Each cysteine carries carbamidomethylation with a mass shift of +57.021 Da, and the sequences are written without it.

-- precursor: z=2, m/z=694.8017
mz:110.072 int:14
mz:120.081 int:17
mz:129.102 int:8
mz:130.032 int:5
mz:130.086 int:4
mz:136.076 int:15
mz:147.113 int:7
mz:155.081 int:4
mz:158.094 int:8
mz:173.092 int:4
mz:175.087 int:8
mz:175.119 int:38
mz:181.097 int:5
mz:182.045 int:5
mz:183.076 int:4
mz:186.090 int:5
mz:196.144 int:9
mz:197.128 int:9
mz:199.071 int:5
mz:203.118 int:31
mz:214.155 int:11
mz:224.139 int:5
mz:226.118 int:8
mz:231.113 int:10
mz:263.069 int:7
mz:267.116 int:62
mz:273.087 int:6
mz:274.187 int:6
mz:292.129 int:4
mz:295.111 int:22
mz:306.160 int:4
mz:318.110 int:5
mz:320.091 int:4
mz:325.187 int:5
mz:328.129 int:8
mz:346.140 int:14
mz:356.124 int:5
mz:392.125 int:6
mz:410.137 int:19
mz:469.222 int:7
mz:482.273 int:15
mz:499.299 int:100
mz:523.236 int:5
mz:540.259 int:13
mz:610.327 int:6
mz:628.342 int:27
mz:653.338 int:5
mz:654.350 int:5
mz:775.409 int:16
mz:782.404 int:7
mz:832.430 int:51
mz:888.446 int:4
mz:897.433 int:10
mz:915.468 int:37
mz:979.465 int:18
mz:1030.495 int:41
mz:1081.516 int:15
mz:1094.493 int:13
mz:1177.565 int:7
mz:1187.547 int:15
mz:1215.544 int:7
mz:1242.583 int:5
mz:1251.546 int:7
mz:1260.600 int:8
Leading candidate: M[+15.9949]FDM[+15.9949]GFEPQVR (99%)
Mods: oxidation on M1 and oxidation on M4; Calculated mass: 1387.5901 Da; Precursor error: -0.9 ppm; Explained intensity: 65%; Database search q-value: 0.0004; Order not fixed by the main ion series: M1-F2, P8-Q9
Labelled peaks:
120.081 → F immonium
158.094 → y1-NH3
175.119 → y1
226.118 → internal PQ
231.113 → b2-CH4SO
263.069 → internal DM[+15.9949]
267.116 → a2
274.187 → y2
295.111 → b2
306.160 → y5-NH3++
320.091 → internal DM[+15.9949]G
325.187 → internal PQV
346.140 → b3-CH4SO
392.125 → b3-H2O
410.137 → b3
482.273 → y4-NH3
499.299 → y4
610.327 → y5-H2O
628.342 → y5
775.409 → y6
832.430 → y7
915.468 → y8-CH4SO
979.465 → y8
1030.495 → y9-CH4SO
1094.493 → y9
1177.565 → y10-CH4SO

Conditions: Species listed for the study: Spodoptera frugiperda and Trichoplusia ni. Experimental condition: strain: Sf21; material: cells; extract: tryptic peptides, high pH reversed-phase prefractionated; method: MaxQuant Andromeda peak list, HCD FTMS. Digest: trypsin. Fragments with a clear isotope pattern were recalculated as singly charged ions.